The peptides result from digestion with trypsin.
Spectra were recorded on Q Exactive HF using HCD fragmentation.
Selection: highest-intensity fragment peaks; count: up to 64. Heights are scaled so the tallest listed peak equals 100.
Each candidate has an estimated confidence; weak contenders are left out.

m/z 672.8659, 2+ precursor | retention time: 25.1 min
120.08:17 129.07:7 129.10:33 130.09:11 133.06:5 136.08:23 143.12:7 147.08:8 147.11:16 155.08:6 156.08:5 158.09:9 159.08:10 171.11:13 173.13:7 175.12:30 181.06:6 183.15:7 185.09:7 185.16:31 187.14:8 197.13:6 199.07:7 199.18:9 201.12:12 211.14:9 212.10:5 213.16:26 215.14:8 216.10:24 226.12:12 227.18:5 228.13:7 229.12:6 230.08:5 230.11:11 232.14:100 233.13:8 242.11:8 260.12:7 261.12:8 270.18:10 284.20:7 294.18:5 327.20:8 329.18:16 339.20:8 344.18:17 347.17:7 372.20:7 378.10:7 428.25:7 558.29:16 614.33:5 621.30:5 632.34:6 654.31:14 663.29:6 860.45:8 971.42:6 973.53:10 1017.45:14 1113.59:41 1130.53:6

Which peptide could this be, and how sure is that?
SQRIEVATLDGR
Assignment confidence: 99%

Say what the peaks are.
175.12 = y_1+ | 232.14 = y_2+ | 347.17 = y_3+ | 632.34 = y_6+ | 860.45 = y_8+ | 973.53 = y_9+ | 216.10 = b_2+ | 372.20 = b_3+ | 614.33 = b_5+ | 1113.59 = b_10+ | 158.09 = y_1-NH3+ | 199.07 = b_2-NH3+